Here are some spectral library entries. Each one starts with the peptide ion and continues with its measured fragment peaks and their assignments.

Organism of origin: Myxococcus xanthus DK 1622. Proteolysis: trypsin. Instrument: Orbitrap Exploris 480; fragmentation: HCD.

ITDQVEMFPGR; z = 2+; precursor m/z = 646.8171
736.345 | 100 = y6; 835.414 | 53 = y7; 329.193 | 52 = y3; 1008.526 | 50; 1078.501 | 50 = y9; 607.302 | 41 = y5; 476.262 | 31 = y4; 504.767 | 29; 699.378 | 22; 1179.545 | 22 = y10;
1007.526 | 21; 963.470 | 20 = y8; 345.140 | 19 = int(TDQ); 779.433 | 15; 458.224 | 15 = b4; 504.267 | 14; 347.192 | 12; 561.788 | 11; 285.155 | 11; 444.208 | 11 = int(TDQV);
312.162 | 11 = y3-NH3; 283.144 | 11; 1204.570 | 10; 778.428 | 9; 911.467 | 8; 814.409 | 8; 946.446 | 8; 718.337 | 8 = y6-H2O; 473.236 | 7 = y8-H2O++; 521.292 | 7;
1122.558 | 7; 557.296 | 6 = b5; 343.162 | 6 = int(DQV); 638.321 | 6; 620.363 | 5; 910.473 | 5; 1006.525 | 5; 523.759 | 5; 692.406 | 4; 913.479 | 4;
350.194 | 4; 686.331 | 4 = b6; 529.299 | 4 = a5; 544.765 | 4; 691.399 | 4; 1189.537 | 4; 330.163 | 4 = b3; 1061.485 | 3; 1121.579 | 3; 553.282 | 3;
573.254 | 3; 472.207 | 3 = int(DQVE); 1193.609 | 3; 799.387 | 3; 759.374 | 3; 544.269 | 3; 540.277 | 3; 749.410 | 3; 1123.583 | 3; 750.425 | 3;
808.732 | 3; 1162.526 | 3 = y10-NH3; 962.971 | 3; 329.114 | 2
Match confidence: 99%

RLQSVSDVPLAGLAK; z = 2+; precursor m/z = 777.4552
1060.482 | 100; 885.478 | 57 = b8; 974.437 | 42; 633.297 | 42; 786.413 | 41 = b7; 1223.678 | 29 = b12; 1051.548 | 27; 1009.956 | 26; 732.361 | 26; 612.346 | 25 = b12++;
1336.770 | 25 = b13; 1060.968 | 23; 768.951 | 21 = precursor-NH3++; 1407.823 | 21 = b14; 491.768 | 21 = b9++; 669.433 | 21 = y7; 890.432 | 21; 388.255 | 20 = y4; 768.506 | 19 = y8; 759.387 | 19;
852.893 | 19; 1095.613 | 18 = b10; 910.408 | 17; 801.908 | 16; 1019.500 | 15; 760.375 | 12; 803.414 | 12; 1166.663 | 12 = b11; 726.404 | 11; 1110.033 | 11;
891.447 | 11; 733.380 | 11; 974.953 | 10; 1010.478 | 10; 1224.696 | 9; 262.153 | 9; 339.204 | 9 = int(PLAG); 548.317 | 9 = b10++; 865.458 | 9; 855.358 | 9;
443.246 | 9 = b8++; 1081.542 | 8; 1112.596 | 8; 314.210 | 8 = y3-NH3; 945.933 | 8; 873.456 | 8; 854.369 | 7; 954.422 | 7; 1182.556 | 7; 459.296 | 7 = y5;
754.051 | 7; 576.280 | 7; 767.921 | 7; 788.875 | 7; 617.289 | 7; 773.905 | 7; 944.527 | 7; 583.839 | 7 = b11++; 1003.529 | 6; 390.236 | 6;
858.444 | 6; 1031.515 | 6; 706.392 | 6; 1028.510 | 6
Match confidence: 99%